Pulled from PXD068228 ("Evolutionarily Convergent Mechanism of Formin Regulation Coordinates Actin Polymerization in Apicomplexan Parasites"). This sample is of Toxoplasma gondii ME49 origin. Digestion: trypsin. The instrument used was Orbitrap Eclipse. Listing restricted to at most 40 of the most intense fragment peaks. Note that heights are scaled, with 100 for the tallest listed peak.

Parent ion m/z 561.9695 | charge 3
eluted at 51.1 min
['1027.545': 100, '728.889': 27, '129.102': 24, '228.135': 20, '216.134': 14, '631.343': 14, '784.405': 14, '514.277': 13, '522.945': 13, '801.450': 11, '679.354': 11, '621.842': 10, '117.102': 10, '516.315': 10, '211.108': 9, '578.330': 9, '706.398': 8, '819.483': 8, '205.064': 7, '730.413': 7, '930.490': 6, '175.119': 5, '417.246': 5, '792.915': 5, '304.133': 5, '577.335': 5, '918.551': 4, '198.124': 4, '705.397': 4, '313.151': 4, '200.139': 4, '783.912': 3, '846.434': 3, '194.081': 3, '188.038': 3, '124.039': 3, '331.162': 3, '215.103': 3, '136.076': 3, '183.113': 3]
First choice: VQVDSKPEAVDVLER
Posterior probability: 0.99
Not ruled out: none found
Molecular formula: C72H122N20O26 | Calculated mass: 1682.8839 Da | Mass error: +1.6 ppm | Share of listed intensity explained: 69% | Backbone bonds with an ion: 12 of 14 | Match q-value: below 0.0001 | Source protein: Heat shock protein 101, putative (TGME49_257990, S8GLC5) | Residues: 401-415 | Neutral mass: 1682.887 Da | Stretches of unproven order: S5-K6, L13-E14
Assignments:
m/z 175.119: y1
m/z 198.124: internal-SK-H2O
m/z 200.139: a2
m/z 211.108: b2-NH3
m/z 215.103: internal-VD
m/z 216.134: internal-SK
m/z 228.135: b2
m/z 313.151: internal-DSK-H2O
m/z 331.162: internal-DSK
m/z 417.246: y3
m/z 514.277: y9^2
m/z 516.315: y4
m/z 621.842: y11^2
m/z 631.343: y5
m/z 679.354: y12^2
m/z 728.889: y13^2
m/z 730.413: y6
m/z 783.912: y14-H2O^2
m/z 792.915: y14^2
m/z 801.450: y7
m/z 930.490: y8
m/z 1027.545: y9